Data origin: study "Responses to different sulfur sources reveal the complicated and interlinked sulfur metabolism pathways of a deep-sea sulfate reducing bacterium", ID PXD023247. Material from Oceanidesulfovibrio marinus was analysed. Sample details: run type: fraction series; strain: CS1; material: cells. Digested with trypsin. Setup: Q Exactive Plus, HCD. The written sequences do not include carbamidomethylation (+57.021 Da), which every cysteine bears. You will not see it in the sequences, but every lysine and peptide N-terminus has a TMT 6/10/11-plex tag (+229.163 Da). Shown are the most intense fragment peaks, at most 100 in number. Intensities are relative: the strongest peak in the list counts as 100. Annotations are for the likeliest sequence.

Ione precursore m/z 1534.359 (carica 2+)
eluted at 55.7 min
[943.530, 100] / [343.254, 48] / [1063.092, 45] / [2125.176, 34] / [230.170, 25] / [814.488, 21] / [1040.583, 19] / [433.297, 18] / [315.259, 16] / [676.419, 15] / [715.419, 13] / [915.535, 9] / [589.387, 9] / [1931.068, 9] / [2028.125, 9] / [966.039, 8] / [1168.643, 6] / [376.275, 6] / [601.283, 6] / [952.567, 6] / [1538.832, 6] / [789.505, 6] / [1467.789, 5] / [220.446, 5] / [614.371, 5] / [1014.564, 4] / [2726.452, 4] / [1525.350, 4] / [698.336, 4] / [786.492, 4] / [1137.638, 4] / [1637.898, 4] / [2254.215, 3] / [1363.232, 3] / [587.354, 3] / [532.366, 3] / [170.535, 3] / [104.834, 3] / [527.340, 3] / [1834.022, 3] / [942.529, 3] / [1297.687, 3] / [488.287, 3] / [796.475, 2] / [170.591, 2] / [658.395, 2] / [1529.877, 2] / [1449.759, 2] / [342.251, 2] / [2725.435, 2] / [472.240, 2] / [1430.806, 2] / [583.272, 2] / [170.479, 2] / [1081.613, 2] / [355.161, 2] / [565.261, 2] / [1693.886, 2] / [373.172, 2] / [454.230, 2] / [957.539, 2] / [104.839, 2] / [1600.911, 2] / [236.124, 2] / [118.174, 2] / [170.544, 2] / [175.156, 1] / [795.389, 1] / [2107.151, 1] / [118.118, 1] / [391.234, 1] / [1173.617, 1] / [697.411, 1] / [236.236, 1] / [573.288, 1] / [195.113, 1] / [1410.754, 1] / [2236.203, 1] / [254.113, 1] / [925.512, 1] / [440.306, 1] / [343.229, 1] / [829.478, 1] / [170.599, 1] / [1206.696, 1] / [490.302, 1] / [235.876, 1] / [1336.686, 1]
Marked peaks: 943.530 b7, 343.254 b1, 1063.092 y19 2+, 2125.176 y19, 230.170 whole tag, 814.488 b6, 1040.583 b8, 433.297 y2, 315.259 a1, 676.419 y5, 715.419 b5, 915.535 a7, 589.387 y4, 1931.068 y17, 2028.125 y18, 966.039 y17 2+, 1168.643 y9, 376.275 y1, 601.283 internal PSSTVE, 952.567 y7, 1538.832 y13, 789.505 y6, 1467.789 y12, 614.371 b4, 1014.564 y18 2+, 2726.452 y25 iso1, 1525.350 precursor-H2O 2+, 786.492 a6, 1137.638 b9, 1637.898 y14, 2254.215 y20, 1363.232 y25 2+, 587.354 internal PPPPVV, 532.366 y3, 527.340 b3, 1834.022 y16, 1297.687 y10, 488.287 internal PPPPV, 796.475 b6-H2O, 1529.877 b13, 2725.435 y25, 472.240 internal PSSTV, 1430.806 b12, 1081.613 y8, 373.172 internal PSST, 1600.911 b14, 2107.151 y19-H2O, 391.234 internal PPPV, 697.411 b5-H2O, 195.113 internal PP, 2236.203 y20-H2O, 925.512 b7-H2O, 440.306 b2, 490.302 internal PPPVV
Best candidate: IPSSTVEPPPPVVAGLESEYISGVGK, probability 99%
Modified residues: only the fixed ones
Calculated monoisotopic mass: 3066.6895 Da
Matched intensity: 89%
Bond coverage: 23 of 25
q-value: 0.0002
Order not fixed by the main ion series: P11-V12, G15-L16